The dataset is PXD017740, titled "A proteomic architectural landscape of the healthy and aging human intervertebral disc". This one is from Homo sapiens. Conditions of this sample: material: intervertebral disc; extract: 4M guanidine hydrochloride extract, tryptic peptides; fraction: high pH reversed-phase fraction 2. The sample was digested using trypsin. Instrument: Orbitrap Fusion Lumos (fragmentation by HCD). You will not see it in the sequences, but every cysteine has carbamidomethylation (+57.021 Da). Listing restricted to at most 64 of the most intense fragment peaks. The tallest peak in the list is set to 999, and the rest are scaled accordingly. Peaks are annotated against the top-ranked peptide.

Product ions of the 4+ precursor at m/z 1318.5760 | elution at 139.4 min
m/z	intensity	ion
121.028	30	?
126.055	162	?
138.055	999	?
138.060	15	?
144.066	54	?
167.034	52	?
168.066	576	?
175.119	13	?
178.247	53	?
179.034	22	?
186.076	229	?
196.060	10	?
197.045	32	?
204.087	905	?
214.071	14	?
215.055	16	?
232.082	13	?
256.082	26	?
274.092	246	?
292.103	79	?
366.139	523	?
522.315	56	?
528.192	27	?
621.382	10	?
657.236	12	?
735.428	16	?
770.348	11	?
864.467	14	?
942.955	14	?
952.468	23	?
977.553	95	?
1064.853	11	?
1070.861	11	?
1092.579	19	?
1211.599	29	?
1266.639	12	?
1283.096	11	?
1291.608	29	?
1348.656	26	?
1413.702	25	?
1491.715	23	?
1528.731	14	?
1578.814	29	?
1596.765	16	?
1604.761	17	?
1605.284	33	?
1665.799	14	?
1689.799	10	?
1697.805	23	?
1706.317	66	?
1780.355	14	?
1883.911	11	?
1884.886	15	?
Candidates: none found
Precursor neutral mass: 5270.275 Da